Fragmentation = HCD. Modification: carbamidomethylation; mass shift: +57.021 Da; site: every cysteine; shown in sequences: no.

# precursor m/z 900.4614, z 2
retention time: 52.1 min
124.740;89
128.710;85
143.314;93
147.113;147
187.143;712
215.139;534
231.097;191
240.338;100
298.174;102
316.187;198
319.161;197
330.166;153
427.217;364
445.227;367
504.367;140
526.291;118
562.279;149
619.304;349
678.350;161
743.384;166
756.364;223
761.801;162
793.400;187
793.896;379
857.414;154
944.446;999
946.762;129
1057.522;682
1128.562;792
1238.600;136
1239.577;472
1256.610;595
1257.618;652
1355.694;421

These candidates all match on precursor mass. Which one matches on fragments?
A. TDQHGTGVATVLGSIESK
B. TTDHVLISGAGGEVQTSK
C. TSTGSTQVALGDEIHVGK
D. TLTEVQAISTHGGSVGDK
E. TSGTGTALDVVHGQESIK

TLTEVQAISTHGGSVGDK, labeled D. How many b and y ions match? 2 for A, 2 for B, 1 for C, 17 for D and 1 for E.

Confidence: very strong, 99%
Identified fragments: {"y1": 147.113, "a2": 187.143, "b2": 215.139, "internal TE": 231.097, "b3-H2O": 298.174, "b3": 316.187, "y3": 319.161, "internal TEV": 330.166, "b4-H2O": 427.217, "b4": 445.227, "b5-H2O": 526.291, "y6": 562.279, "y7": 619.304, "y14(2+)": 678.350, "b7": 743.384, "y8": 756.364, "y16(2+)": 793.400, "y9": 857.414, "y10": 944.446, "y11": 1057.522, "y12": 1128.562, "y13-H2O": 1238.600, "y13": 1256.610, "y13 isotope": 1257.618, "y14": 1355.694}